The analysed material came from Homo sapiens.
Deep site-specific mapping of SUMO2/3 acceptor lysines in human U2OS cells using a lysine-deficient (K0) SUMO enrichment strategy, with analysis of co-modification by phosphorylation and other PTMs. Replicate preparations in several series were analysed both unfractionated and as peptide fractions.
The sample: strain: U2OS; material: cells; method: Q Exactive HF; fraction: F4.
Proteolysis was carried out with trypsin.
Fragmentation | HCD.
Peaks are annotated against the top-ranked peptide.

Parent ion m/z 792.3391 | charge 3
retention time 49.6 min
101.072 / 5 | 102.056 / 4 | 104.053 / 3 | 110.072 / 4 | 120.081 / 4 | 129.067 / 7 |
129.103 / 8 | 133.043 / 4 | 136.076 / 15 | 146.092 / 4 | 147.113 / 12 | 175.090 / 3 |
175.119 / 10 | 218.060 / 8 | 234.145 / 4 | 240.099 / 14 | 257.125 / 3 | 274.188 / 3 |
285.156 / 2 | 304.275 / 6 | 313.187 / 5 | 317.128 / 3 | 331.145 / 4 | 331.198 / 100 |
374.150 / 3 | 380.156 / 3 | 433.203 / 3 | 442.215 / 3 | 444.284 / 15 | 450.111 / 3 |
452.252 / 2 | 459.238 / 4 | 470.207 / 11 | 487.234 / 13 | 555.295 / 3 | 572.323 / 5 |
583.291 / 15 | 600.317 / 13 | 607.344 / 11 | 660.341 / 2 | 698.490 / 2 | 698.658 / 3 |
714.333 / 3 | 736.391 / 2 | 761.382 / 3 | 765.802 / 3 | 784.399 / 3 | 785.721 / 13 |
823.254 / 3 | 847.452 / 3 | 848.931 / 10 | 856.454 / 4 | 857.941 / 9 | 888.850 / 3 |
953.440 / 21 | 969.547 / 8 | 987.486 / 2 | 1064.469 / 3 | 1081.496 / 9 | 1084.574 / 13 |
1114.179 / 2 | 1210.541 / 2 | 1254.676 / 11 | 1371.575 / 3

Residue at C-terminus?
K, lysine.

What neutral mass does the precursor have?
Neutral mass = 3 × (m/z − 1.00728) = 2373.995 Da.

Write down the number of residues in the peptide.
20 amino acid residues.

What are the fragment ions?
{"101.07": "Imm-Q", "102.06": "Imm-E", "104.05": "Imm-M", "129.10": "y1-H2O+", "133.04": "Imm-C(cam)", "136.08": "Imm-Y", "147.11": "y1+", "175.09": "a2+", "218.06": "C[Carbamidomethyl]G internal", "234.15": "y2+", "285.16": "NGL internal", "313.19": "y3-H2O+", "317.13": "b3+", "331.20": "y3+", "374.15": "b4+", "444.28": "y4+", "450.11": "C[Carbamidomethyl]C[Carbamidomethyl]E internal", "459.24": "a5+", "470.21": "b5-NH3+", "487.23": "b5+", "572.32": "a6+", "583.29": "b6-NH3+", "600.32": "b6+", "607.34": "y5+", "714.33": "b7-NH3+", "736.39": "y6+", "765.80": "y12++", "953.44": "y8+", "1064.47": "y9-NH3+", "1081.50": "y9+", "1210.54": "y10+"}

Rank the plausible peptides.
MANGLIMNC[Carbamidomethyl]C[Carbamidomethyl]EQC[Carbamidomethyl]GEYLPSK - confident

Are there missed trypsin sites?
None were missed.

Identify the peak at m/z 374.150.
m/z 374.150: b4+, the first 4 residues (MANG), charge 1+.

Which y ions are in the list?
y1, y2, y3, y4, y5, y6, y8, y9, y10 and y12.

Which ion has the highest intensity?
The peak at m/z 331.198 belongs to y3+, i.e. the last 3 residues (PSK), charge 1+.